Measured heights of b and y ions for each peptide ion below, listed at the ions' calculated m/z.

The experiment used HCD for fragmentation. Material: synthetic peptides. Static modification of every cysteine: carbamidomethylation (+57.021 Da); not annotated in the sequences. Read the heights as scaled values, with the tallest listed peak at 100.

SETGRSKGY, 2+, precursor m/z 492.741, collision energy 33
182.081, 64 y1
217.082, 45 b2
239.103, 18 y2
318.130, 4 b3
334.180, 1 y6^2+
367.198, 3 y3
384.704, 30 y7^2+
402.204, 16 b8^2+
449.225, 12 y8^2+
454.230, 2 y4
531.252, 4 b5
610.331, 4 y5
618.284, 3 b6
667.352, 32 y6
746.379, 24 b7
768.400, 100 y7
897.442, 6 y8

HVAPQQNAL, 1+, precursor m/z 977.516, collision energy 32
237.135, 16 b2
308.172, 14 b3
445.241, 18 y4
533.283, 11 b5
573.299, 5 y5
661.342, 12 b6
670.352, 100 y6
741.389, 52 y7
775.385, 10 b7
846.422, 8 b8

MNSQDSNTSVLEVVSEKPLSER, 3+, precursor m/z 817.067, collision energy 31
175.119, 25 y1
246.091, 70 b2
304.162, 6 y2
333.123, 36 b3
391.194, 13 y3
522.788, 9 y9^2+
572.322, 10 y10^2+
601.330, 100 y5
636.843, 7 y11^2+
693.385, 35 y12^2+
729.425, 44 y6
742.920, 10 y13^2+
786.436, 38 y14^2+
836.959, 26 y15^2+
858.468, 29 y7
893.981, 18 y16^2+
937.497, 34 y17^2+
945.500, 95 y8
995.010, 59 y18^2+
1044.568, 76 y9
1059.040, 10 y19^2+
1064.431, 7 b10
1102.556, 36 y20^2+
1143.637, 48 y10
1159.577, 11 y21^2+
1272.679, 45 y11
1385.763, 46 y12
1571.864, 13 y14
1672.912, 6 y15

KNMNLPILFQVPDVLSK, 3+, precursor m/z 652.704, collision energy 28
147.113, 9 y1
234.145, 6 y2
329.692, 14 y6^2+
347.229, 4 y3
349.686, 12 b6^2+
379.226, 6 y7^2+
446.297, 4 y4
462.770, 5 b8^2+
516.790, 5 y9^2+
536.305, 12 b9^2+
601.313, 28 b5
649.868, 6 b11^2+
658.377, 100 y6
678.400, 5 y12^2+
757.445, 36 y7
811.449, 49 b7
861.984, 5 b15^2+
885.504, 24 y8
905.500, 4 b16^2+
924.534, 45 b8
1032.572, 26 y9
1071.602, 9 b9
1145.656, 6 y10
1199.661, 10 b10

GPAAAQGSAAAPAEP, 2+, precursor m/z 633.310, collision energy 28
116.071, 100 y1
226.119, 2 b3
245.113, 6 y2
297.156, 4 b4
316.150, 2 y3
368.193, 6 b5
413.203, 44 y4
484.240, 7 y5
496.251, 9 b6
553.273, 2 b7
640.305, 4 b8
711.342, 8 b9
782.379, 19 b10
853.416, 86 b11
950.469, 2 b12
1021.506, 19 b13
1150.549, 43 b14

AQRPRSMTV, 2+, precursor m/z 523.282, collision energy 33
118.086, 15 y1
200.103, 30 b2
219.134, 35 y2
305.183, 21 b5^2+
348.699, 16 b6^2+
356.204, 27 b3
414.219, 10 b7^2+
423.734, 15 y7^2+
464.743, 25 b8^2+
487.764, 10 y8^2+
690.360, 100 y6
846.461, 3 y7

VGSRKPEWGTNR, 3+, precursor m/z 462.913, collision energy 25
377.714, 22 b7^2+
447.231, 44 y4
470.754, 22 b8^2+
615.821, 22 y10^2+
633.310, 33 y5
644.331, 100 y11^2+

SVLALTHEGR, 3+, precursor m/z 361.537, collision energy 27
175.119, 9 y1
187.108, 47 b2
232.140, 25 y2
249.625, 44 y4^2+
300.148, 58 y5^2+
356.690, 61 y6^2+
361.183, 62 y3
392.209, 82 y7^2+
448.751, 58 y8^2+
498.242, 61 y4
599.290, 100 y5
712.374, 58 y6
783.411, 23 y7

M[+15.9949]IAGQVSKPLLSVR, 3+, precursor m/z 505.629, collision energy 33
175.119, 11 y1
261.127, 13 b2
274.187, 1 y2
332.164, 7 b3
342.724, 21 y6^2+
361.219, 9 y3
406.771, 4 y7^2+
450.287, 3 y8^2+
474.303, 17 y4
499.821, 7 y9^2+
517.244, 2 b5
521.292, 1 b10^2+
563.851, 2 y10^2+
587.388, 11 y5
592.362, 19 y11^2+
627.880, 46 y12^2+
684.440, 100 y6
812.535, 7 y7
899.567, 22 y8
998.636, 7 y9

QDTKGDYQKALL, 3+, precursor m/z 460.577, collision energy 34
132.102, 100 y1
244.093, 48 b2
345.140, 15 b3
404.677, 7 b7^2+
473.235, 13 b4
532.754, 7 b9^2+
568.273, 32 b10^2+
624.815, 46 b11^2+
645.284, 51 b6
808.347, 54 b7
936.406, 45 b8
1064.501, 4 b9

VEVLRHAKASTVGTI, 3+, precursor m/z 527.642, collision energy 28
132.102, 71 y1
229.118, 20 b2
233.150, 35 y2
290.171, 7 y3
328.187, 5 b3
367.719, 2 b6^2+
389.239, 2 y4
403.238, 3 b7^2+
441.271, 3 b4
467.285, 4 b8^2+
502.804, 3 b9^2+
546.320, 3 b10^2+
596.844, 15 b11^2+
627.370, 4 y12^2+
646.378, 66 b12^2+
674.888, 75 b13^2+
676.904, 20 y13^2+
725.412, 100 b14^2+
734.431, 8 b6
741.425, 9 y14^2+
805.468, 9 b7

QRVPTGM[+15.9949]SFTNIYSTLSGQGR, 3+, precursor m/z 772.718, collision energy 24
175.119, 2 y1
232.140, 8 y2
285.167, 4 b2
360.199, 4 y3
384.235, 11 b3
393.700, 2 b7^2+
417.220, 30 y4
437.216, 5 b8^2+
484.743, 5 y9^2+
504.252, 67 y5
510.750, 5 b9^2+
541.285, 2 y10^2+
561.274, 10 b10^2+
582.336, 2 b5
598.307, 1 y11^2+
617.337, 29 y6
618.296, 45 b11^2+
639.357, 1 b6
648.831, 2 y12^2+
674.838, 89 b12^2+
718.384, 33 y7
756.369, 25 b13^2+
786.393, 8 b7
799.885, 8 b14^2+
805.416, 78 y8
850.409, 4 b15^2+
873.425, 6 b8
906.951, 4 b16^2+
950.467, 10 b17^2+
966.960, 5 y18^2+
968.480, 100 y9
1020.493, 10 b9
1043.007, 2 b19^2+
1081.564, 10 y10
1121.541, 6 b10
1195.607, 12 y11
1235.584, 8 b11
1296.654, 7 y12
1348.668, 7 b12
1511.731, 2 b13

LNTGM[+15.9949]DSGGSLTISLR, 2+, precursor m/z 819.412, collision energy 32
175.119, 26 y1
228.134, 39 b2
288.203, 12 y2
329.182, 10 b3
375.235, 57 y3
386.203, 3 b4
488.319, 25 y4
589.367, 43 y5
702.451, 26 y6
705.848, 9 y14^2+
735.298, 3 b7
789.483, 20 y7
846.504, 38 y8
903.526, 100 y9
990.558, 94 y10
1105.585, 98 y11
1252.620, 14 y12
1309.642, 32 y13
1410.689, 12 y14

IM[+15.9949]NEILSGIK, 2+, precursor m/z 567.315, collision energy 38
147.113, 95 y1
260.197, 17 y2
261.127, 37 b2
317.218, 41 y3
375.170, 9 b3
404.250, 93 y4
504.212, 22 b4
517.334, 100 y5
617.296, 6 b5
630.419, 59 y6
759.461, 29 y7
873.504, 83 y8
1020.539, 16 y9